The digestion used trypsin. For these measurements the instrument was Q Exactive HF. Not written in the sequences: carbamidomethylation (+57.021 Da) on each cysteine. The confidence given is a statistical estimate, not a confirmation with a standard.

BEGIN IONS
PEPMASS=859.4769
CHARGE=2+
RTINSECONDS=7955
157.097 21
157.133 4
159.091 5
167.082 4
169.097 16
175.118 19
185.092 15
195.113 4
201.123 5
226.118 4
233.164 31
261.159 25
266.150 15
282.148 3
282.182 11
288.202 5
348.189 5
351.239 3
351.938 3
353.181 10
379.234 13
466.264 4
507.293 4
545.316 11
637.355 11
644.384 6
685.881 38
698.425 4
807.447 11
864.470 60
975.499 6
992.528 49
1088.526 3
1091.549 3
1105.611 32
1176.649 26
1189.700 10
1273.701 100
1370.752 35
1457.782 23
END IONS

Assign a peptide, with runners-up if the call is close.
FLSPPALQGYVAWLR - 99%

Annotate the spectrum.
- 175.118: y1
- 288.202: y2
- 545.316: y4
- 644.384: y5
- 807.447: y6
- 864.470: y7
- 992.528: y8
- 1105.611: y9
- 1176.649: y10
- 1273.701: y11
- 637.355: y11 2+
- 1370.752: y12
- 685.881: y12 2+
- 1457.782: y13
- 261.159: b2
- 348.189: b3
- 975.499: y8-NH3
- 233.164: a2
- 157.097: SP-CO internal
- 167.082: SP-H2O internal
- 169.097: PA internal
- 185.092: SP internal
- 195.113: PP internal
- 201.123: LS internal
- 266.150: PPA internal
- 282.182: PAL internal
- 353.181: SPPA internal
- 379.234: PPAL internal
- 507.293: PPALQ internal
- 159.091: imm. W

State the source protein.
Myb-binding protein 1A (MYBBP1A, Q9BQG0), residues 397 to 411.

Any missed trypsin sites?
No missed sites.